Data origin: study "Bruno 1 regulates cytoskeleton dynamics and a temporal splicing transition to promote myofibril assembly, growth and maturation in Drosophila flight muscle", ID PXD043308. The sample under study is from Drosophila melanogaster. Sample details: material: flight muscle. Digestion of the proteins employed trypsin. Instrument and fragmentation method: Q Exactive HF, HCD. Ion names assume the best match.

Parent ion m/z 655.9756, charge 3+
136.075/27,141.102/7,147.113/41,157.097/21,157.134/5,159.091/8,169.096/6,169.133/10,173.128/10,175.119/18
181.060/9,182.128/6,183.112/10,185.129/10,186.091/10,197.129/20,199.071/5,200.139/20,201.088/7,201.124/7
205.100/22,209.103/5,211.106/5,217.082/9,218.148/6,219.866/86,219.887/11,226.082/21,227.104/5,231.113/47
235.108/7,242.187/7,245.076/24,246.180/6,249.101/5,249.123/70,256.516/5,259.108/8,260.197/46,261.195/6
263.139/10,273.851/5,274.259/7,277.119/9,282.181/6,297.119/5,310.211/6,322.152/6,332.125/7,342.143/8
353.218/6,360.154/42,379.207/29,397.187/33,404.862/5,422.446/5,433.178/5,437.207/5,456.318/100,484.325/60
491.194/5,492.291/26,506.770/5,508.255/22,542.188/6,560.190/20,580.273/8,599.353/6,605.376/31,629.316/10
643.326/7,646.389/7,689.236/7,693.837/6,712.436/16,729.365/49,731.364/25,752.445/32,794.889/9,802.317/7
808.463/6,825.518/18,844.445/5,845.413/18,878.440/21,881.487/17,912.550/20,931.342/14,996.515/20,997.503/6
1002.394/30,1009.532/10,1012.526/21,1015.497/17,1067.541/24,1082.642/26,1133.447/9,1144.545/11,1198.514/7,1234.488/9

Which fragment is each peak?
* 147.113 = y_1 +K
* 260.197 = y_2 +L
* 456.318 = y_4 +PV
* 731.364 = y_6 +C[Carbamidomethyl]D
* 878.440 = y_7 +F
* 1015.497 = y_8 +H
* 508.255 = y_8^2
* 1144.545 = y_9 +E
* 629.316 = y_10^2 +I
* 693.837 = y_11^2 +E
* 729.365 = y_12^2 +A
* 794.889 = y_13^2 +M
* 845.413 = y_14^2 +T
* 277.119 = b_2 +EF
* 242.187 = y_2-18
* 997.503 = y_8-18
* 259.108 = b_2-18
* 360.154 = b_3-18
* 491.194 = b_4-18
* 249.123 = a_2
* 310.211 = int PVL
* 332.125 = int MAE
* 560.190 = int HFC[Carbamidomethyl]D

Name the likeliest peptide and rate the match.
EFTMAEIEHFC[Carbamidomethyl]DPVLK, very high